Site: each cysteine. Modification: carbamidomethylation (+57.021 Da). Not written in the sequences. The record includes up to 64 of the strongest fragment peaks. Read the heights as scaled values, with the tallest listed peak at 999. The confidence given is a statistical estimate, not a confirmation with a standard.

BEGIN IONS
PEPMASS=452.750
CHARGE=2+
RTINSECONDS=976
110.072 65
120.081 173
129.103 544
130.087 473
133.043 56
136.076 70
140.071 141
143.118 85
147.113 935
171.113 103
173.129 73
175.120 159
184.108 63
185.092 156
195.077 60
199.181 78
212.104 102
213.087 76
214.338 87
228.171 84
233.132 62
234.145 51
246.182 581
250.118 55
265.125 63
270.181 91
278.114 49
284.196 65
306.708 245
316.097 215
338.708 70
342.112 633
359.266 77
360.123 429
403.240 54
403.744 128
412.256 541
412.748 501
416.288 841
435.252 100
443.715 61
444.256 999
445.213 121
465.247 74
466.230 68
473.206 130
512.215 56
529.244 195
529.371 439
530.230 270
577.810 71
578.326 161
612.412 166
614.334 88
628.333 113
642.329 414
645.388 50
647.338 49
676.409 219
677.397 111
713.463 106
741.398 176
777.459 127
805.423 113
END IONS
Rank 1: VCQLLGSK
Confidence in the match: 90%
Modifications: only the fixed ones | Backbone bonds with an ion: 5 of 7 | From protein: Nicotinate phosphoribosyltransferase (naprt, Q6P3H4) | Location: 251-258 | Neutral mass: 903.485 Da
Annotated peaks:
147.113 y1
234.145 y2
645.388 y6
805.423 y7
614.334 b5
129.103 y1-H2O
130.087 y1-NH3
133.043 immonium C(cam)

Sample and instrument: The analysed material came from Danio rerio. Experimental condition: material: gastrointestinal tract. Proteolysis was carried out with trypsin. How were the spectra acquired? On Q Exactive HF, using HCD.